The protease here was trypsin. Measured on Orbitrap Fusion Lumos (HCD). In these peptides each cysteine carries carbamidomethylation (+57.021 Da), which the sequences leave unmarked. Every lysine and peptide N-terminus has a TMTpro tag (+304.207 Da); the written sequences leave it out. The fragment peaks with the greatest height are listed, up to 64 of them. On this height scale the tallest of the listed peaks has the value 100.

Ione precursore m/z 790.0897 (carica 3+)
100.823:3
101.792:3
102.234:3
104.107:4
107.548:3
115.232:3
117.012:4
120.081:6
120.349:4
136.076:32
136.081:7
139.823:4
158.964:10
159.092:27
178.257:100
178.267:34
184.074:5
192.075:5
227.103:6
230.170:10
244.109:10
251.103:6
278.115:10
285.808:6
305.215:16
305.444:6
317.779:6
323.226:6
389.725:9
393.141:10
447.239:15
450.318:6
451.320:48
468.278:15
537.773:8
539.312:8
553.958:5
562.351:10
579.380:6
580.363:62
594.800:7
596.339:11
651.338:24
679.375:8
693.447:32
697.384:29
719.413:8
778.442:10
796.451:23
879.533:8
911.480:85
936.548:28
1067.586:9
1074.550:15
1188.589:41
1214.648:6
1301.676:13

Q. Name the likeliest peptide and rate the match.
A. {"YAGTVDYNIMGWLEK": 0.99}

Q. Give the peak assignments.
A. 451.320 [y1], 580.363 [y2], 693.447 [y3], 879.533 [y4], 936.548 [y5], 1067.586 [y6], 468.278 [b1], 539.312 [b2], 596.339 [b3], 697.384 [b4], 796.451 [b5], 911.480 [b6], 1074.550 [b7], 1188.589 [b8], 1301.676 [b9], 562.351 [y2-H2O], 679.375 [b4-H2O], 778.442 [b5-H2O], 244.109 [internal-GW], 278.115 [internal-YN], 393.141 [internal-DYN], 136.076 [Imm-Y], 159.092 [Imm-W], 305.215 [cleaved tag]

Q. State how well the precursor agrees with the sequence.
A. Against the calculated m/z of 790.0883, the error is +1.8 ppm.

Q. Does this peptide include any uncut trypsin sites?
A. Zero missed sites.